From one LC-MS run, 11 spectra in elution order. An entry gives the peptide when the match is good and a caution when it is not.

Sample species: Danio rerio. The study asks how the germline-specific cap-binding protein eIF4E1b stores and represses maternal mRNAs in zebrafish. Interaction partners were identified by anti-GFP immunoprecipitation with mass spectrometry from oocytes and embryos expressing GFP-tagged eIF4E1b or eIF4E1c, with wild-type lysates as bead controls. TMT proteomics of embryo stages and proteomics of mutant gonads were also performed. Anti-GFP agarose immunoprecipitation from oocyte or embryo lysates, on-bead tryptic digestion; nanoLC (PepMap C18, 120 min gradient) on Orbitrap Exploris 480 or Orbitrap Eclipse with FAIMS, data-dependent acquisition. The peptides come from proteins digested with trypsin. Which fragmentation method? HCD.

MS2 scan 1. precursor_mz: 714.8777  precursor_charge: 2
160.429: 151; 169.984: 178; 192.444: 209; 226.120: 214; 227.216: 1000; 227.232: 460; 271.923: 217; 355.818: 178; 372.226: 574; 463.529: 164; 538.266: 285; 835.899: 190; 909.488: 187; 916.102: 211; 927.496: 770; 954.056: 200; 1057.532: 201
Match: AGTSGKPQTQTPQK (low, 60%) / anything else (low, 40%)
Annotated peaks:
y8	927.50
y3	372.23
b11	1057.53
y8-H2O	909.49

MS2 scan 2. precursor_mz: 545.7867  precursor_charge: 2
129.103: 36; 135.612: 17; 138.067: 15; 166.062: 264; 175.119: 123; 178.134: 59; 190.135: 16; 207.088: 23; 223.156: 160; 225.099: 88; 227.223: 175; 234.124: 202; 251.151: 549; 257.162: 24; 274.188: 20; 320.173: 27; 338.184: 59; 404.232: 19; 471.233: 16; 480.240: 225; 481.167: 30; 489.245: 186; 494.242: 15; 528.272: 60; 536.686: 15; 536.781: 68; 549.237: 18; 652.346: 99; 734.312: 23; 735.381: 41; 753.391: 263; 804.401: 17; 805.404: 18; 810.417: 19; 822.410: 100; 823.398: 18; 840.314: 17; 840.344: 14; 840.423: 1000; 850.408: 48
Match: LHSTGSSFVR (high, 98%)
Annotated peaks:
y8	840.42
b2	251.15
y7	753.39
y9-H2O^2+	480.24
y9^2+	489.25
a2	223.16
y1	175.12
y8-H2O	822.41
y6	652.35
int HS	225.10
precursor-H2O^2+	536.78
b3	338.18
y7-H2O	735.38
b3-H2O	320.17
y2-NH3	257.16
int HS-H2O	207.09
y2	274.19
y3-NH3	404.23
y8-NH3	823.40

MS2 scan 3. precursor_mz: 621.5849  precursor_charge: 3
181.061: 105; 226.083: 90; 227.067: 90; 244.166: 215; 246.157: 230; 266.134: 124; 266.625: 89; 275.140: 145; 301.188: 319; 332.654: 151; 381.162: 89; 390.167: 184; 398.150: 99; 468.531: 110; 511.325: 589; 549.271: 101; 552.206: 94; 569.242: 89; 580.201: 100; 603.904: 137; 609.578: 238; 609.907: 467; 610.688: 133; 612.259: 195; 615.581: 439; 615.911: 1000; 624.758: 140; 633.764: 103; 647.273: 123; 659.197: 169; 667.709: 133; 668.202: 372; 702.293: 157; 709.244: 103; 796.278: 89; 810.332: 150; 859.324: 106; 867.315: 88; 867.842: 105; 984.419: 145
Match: none found

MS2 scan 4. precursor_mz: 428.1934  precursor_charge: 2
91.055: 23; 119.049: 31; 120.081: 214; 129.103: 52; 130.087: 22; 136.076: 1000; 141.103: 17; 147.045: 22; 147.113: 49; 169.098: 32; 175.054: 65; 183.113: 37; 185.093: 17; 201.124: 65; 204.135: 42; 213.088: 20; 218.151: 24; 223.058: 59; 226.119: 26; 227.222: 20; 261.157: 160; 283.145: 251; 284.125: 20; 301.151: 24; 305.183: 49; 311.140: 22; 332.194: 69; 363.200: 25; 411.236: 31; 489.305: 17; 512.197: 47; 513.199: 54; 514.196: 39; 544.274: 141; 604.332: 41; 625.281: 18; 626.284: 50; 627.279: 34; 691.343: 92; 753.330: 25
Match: unassigned

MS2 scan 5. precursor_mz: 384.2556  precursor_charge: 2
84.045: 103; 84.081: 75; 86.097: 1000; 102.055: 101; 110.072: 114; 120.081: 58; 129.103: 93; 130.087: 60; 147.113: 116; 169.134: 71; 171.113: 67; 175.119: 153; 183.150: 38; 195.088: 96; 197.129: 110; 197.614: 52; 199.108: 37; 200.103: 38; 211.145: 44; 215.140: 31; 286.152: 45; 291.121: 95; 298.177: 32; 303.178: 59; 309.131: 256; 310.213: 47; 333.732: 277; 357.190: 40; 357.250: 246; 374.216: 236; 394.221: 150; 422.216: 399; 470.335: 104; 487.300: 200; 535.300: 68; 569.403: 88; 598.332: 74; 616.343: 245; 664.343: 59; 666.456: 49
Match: TPLVIPK (low, 45%) / anything else (low, 55%)
Annotated peaks:
immonium L/I	86.10
y6^2+	333.73
y3	357.25
y1	147.11
y1-H2O	129.10
y5	569.40
immonium K-NH3	84.08
a2	171.11
y1-NH3	130.09
y6	666.46
int PLV	310.21
b2	199.11

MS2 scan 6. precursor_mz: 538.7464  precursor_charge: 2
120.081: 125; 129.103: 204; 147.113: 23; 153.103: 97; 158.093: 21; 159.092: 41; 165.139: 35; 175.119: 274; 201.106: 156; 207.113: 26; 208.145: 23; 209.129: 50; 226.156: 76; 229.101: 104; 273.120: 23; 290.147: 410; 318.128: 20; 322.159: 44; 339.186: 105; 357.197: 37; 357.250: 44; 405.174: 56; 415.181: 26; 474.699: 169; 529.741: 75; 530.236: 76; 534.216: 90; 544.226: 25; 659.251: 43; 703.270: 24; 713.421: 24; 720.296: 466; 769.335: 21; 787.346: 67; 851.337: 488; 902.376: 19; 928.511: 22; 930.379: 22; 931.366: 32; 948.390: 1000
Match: KDDIADEDR (low, 55%) / KDDIAEDDR (very low, 10%) / anything else (very low, 35%)
These differ by one swap of neighbours.
Annotated peaks for the first candidate:
y8	948.39
y2	290.15
y1	175.12
y8^2+	474.70
y4	534.22
precursor-NH3^2+	530.24
precursor-H2O^2+	529.74
b7	787.35
y8-NH3	931.37
int DDIA	415.18
y2-NH3	273.12
y8-H2O	930.38
b7-H2O	769.34
y1-NH3	158.09
b8	902.38

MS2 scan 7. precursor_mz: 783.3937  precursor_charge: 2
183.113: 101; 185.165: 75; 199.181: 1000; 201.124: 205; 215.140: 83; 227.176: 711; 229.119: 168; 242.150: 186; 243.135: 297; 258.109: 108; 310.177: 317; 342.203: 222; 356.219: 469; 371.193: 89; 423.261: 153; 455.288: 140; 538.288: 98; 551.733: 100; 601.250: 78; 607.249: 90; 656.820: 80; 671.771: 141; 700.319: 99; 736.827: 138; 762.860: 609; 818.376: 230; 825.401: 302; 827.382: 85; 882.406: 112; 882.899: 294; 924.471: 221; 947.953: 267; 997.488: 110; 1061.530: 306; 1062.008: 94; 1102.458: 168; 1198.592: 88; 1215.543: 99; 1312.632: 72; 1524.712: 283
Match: no peptide assigned

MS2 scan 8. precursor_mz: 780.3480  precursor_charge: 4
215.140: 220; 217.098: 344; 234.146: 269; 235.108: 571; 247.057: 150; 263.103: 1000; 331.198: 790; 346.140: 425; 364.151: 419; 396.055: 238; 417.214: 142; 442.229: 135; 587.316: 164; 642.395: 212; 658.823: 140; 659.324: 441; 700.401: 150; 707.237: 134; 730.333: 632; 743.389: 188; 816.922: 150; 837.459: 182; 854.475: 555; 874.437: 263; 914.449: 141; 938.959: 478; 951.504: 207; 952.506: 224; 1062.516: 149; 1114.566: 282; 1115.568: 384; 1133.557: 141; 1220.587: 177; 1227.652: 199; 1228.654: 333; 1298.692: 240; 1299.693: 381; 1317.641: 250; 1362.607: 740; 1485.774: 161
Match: no peptide assigned
A peptide near this m/z would explain some peaks: FDTVEDFWALYNHIQQPSK/3 at m/z 780.04, with y2 234.15, b2 263.10, y3 331.20, b3 364.15, y5 587.32, y6 700.40, y7 837.46, y8 951.50, y9 1114.57, y10 1227.65, y11 1298.69

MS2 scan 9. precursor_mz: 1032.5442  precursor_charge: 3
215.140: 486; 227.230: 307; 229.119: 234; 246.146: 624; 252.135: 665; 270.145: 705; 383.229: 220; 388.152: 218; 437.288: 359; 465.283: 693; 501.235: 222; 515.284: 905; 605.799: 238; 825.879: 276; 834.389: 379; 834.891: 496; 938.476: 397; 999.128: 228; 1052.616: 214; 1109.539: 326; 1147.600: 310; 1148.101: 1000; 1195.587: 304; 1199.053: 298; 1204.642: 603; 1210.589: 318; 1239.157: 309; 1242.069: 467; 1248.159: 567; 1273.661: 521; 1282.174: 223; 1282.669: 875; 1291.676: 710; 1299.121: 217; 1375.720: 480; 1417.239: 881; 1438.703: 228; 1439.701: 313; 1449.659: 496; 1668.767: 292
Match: unknown

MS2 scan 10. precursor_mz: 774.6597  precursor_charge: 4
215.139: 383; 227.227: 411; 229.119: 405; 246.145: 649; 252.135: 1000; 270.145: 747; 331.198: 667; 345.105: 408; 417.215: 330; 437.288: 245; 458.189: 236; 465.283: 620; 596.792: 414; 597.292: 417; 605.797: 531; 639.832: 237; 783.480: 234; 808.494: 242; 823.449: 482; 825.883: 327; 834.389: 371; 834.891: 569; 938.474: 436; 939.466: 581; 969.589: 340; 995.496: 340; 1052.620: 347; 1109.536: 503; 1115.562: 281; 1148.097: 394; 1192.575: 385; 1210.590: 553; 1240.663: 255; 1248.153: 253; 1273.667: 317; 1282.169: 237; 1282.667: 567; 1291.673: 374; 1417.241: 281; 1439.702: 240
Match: unassigned

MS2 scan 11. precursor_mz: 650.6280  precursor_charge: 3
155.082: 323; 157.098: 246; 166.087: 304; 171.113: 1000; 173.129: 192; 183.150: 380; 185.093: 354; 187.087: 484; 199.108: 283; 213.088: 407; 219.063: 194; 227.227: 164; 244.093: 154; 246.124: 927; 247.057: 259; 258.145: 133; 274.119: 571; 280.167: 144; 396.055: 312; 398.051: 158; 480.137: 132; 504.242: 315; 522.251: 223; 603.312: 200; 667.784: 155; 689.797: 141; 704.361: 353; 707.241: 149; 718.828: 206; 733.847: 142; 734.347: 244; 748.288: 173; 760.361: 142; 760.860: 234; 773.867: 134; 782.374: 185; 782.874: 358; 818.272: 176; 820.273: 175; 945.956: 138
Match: unidentified